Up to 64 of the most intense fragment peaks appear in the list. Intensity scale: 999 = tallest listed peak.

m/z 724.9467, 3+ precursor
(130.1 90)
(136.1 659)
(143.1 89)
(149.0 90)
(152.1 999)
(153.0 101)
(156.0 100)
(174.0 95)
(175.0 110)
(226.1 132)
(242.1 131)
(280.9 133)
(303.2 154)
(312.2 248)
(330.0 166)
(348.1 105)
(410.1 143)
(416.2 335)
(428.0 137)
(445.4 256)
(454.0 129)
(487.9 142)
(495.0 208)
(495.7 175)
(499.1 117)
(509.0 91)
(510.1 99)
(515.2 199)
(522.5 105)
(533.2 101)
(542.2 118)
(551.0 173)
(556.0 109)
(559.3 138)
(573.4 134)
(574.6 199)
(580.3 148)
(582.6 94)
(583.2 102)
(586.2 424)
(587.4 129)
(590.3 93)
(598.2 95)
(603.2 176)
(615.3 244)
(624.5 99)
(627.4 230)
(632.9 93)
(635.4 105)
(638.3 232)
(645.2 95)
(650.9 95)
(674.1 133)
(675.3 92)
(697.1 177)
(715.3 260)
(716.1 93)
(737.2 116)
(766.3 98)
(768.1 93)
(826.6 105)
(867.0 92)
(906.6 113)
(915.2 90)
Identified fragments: y1 175.0, y2 303.2, y2++ 152.1, y3 416.2, y4 515.2, y5 586.2, y6 715.3, y12++ 766.3, y5 iso1 587.4
Putative peptide: QVREES[Phospho]GS[Phospho]S[Phospho]EEEAVLQR (confident, 99%)
Calculated monoisotopic mass: 2171.8175 Da
Error: +0.4 ppm
Explained intensity: 26%
Species: Mus musculus
Order not fixed by the main ion series: Q1-E5, S6-E11

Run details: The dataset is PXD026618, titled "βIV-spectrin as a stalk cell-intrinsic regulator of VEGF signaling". In terms of species, the sample is from Mus musculus. Recorded for this sample: material: endothelial cells; extract: phosphopeptide enrichment, TiO2. The spectra were recorded on Orbitrap Fusion Lumos. Low-resolution MS/MS; allow 0.5 m/z on fragment masses.